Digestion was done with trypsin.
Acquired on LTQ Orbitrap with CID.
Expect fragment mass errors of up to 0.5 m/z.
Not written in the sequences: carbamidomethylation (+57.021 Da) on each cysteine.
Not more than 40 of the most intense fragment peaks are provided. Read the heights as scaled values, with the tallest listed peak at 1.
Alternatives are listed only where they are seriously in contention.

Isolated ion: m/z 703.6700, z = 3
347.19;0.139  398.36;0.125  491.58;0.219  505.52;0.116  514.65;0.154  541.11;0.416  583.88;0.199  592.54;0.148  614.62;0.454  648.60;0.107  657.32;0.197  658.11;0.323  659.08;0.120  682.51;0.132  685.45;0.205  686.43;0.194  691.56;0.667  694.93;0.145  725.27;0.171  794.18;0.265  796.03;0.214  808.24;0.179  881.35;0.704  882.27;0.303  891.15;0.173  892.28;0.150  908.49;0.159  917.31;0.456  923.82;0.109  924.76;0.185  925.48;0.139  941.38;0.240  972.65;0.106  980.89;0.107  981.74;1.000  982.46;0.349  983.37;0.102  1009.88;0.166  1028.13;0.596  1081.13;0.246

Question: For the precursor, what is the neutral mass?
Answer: 2107.988 Da [(m/z − 1.00728) × 3].

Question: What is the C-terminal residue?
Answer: K, lysine.

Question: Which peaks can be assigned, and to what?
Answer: {"347.19": "y3", "794.18": "y7", "881.35": "y8", "1028.13": "y9", "514.65": "y9++", "592.54": "y11++", "657.32": "y12++", "725.27": "b6", "925.48": "b8", "491.58": "b9++", "541.11": "b10++", "614.62": "b11++", "658.11": "b12++", "808.24": "b15++", "917.31": "b17++", "981.74": "b18++", "908.49": "b17-H2O++", "882.27": "y8 M+1"}

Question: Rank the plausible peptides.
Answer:
- HTIIM[Oxidation]LAEGVM[Oxidation]SGNEFAEK (99%)